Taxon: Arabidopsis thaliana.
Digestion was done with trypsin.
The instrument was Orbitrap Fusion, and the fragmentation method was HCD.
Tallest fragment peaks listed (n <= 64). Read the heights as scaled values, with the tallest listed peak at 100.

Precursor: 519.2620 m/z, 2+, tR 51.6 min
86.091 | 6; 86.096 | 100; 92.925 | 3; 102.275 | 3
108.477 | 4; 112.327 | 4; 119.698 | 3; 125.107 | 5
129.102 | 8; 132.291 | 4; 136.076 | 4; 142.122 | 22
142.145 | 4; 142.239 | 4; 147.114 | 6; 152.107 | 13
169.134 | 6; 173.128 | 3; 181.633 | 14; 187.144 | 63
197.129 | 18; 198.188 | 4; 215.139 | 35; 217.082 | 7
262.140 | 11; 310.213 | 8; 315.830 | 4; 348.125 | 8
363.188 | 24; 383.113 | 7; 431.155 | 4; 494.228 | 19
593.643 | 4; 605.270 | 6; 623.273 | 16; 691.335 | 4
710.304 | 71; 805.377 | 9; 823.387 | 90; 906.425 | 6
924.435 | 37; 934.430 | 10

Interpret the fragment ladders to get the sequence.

With a charge of 2+, the precursor at m/z 519.2620 amounts to 1036.509 Da as a neutral molecule.

y ladder, read from the C-terminal end, beginning with water plus a proton (19.018):
y1 147.114: +128.096 = K
y2 262.140: +115.026 = D
y3 363.188: +101.048 = T
y4 494.228: +131.040 = M
y5 623.273: +129.045 = E
y6 710.304: +87.031 = S
y7 823.387: +113.083 = L/I
y8 924.435: +101.048 = T
End of the y ladder to MH+: 113.08 = L/I

Matched peptide: LTLSEMTDK. Calculated mass: 1036.511 Da. The mass differences alone cannot distinguish L from I.

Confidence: very strong
Assigned peaks: 86.096: L/I immonium | 129.102: y1-H2O | 147.114: y1 | 187.144: a2 | 197.129: b2-H2O | 215.139: b2 | 217.082: int. SE | 262.140: y2 | 310.213: b3-H2O | 348.125: int. SEM | 363.188: y3 | 494.228: y4 | 623.273: y5 | 710.304: y6 | 805.377: y7-H2O | 823.387: y7 | 906.425: y8-H2O | 924.435: y8